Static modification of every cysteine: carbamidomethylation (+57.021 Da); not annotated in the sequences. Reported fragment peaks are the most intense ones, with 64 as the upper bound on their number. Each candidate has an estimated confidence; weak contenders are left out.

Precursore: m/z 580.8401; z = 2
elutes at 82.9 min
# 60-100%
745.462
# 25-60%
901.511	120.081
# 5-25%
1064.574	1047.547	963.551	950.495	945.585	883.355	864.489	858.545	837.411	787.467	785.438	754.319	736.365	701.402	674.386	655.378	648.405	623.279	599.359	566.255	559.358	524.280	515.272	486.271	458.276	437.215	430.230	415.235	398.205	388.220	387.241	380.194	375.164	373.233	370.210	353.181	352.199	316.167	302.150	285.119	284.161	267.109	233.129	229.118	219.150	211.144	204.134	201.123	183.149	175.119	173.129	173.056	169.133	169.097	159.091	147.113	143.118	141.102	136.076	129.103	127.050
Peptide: GGTSLPGFLALK 0.90
Molecular formula: C54H89N13O15
Precursor mass error: +4.8 ppm
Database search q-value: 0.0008
Residues whose order the peaks leave open: G1-T3, G7-L11
Peaks accounted for: 120.081 immonium F, 129.103 y1-H2O, 147.113 y1, 285.119 b4-H2O, 302.150 int. PGF, 373.233 y7^2+, 398.205 b5-H2O, 415.235 int. LPGF, 486.271 int. PGFLA, 599.359 int. PGFLAL, 648.405 y6, 745.462 y7, 858.545 y8, 945.585 y9
Looks chimeric with: IPLTIADFDR, charge 2, m/z 580.82; its peaks: 175.119 y1, 211.144 b2, 437.215 y3, 623.279 y5, 736.365 y6, 837.411 y7, 950.495 y8, 1047.547 y9

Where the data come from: The biological material was derived from Moorella thermoacetica ATCC 39073. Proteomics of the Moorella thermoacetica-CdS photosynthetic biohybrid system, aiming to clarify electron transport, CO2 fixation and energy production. Sample details: strain: ATCC 39073. enzyme=trypsin. Acquisition details: instrument Orbitrap Fusion Lumos, fragmentation HCD.